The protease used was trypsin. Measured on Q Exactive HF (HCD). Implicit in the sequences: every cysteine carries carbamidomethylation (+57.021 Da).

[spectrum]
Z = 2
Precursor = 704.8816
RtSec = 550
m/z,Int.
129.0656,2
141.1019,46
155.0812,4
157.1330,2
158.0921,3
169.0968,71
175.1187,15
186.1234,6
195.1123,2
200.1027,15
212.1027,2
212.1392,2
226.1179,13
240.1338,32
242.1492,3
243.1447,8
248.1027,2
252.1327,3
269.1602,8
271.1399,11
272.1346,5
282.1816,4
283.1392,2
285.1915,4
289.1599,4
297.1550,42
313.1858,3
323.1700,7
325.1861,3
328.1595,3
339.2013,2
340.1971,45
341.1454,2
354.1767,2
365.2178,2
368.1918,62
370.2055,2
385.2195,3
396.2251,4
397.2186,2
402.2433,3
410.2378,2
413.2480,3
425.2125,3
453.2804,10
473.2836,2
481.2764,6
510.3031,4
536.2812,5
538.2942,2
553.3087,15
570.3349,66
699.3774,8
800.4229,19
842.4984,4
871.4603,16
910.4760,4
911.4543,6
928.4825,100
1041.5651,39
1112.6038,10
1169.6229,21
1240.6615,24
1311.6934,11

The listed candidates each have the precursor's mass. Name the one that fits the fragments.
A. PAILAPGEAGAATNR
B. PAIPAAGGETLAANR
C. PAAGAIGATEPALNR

Select C (PAAGAIGATEPALNR). The number of matched b and y ions is 6 for A, 6 for B and 20 for C.

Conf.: 99%
Fragment ions:
internal AG	129.0656
a2	141.1019
y1-NH3	158.0921
b2	169.0968
y1	175.1187
internal AAG	200.1027
a3	212.1392
b3	240.1338
internal GAI	242.1492
a4	269.1602
internal AAGA	271.1399
y2-NH3	272.1346
internal PAL	282.1816
y2	289.1599
b4	297.1550
internal AGAI	313.1858
a5	340.1971
b5	368.1918
y3-NH3	385.2195
internal PALN	396.2251
y3	402.2433
a6	453.2804
y4	473.2836
b6	481.2764
a7	510.3031
b7	538.2942
y5-NH3	553.3087
y5	570.3349
y6	699.3774
y7	800.4229
y8	871.4603
y9-H2O	910.4760
y9-NH3	911.4543
y9	928.4825
y10	1041.5651
y11	1112.6038
y12	1169.6229
y13	1240.6615
y14	1311.6934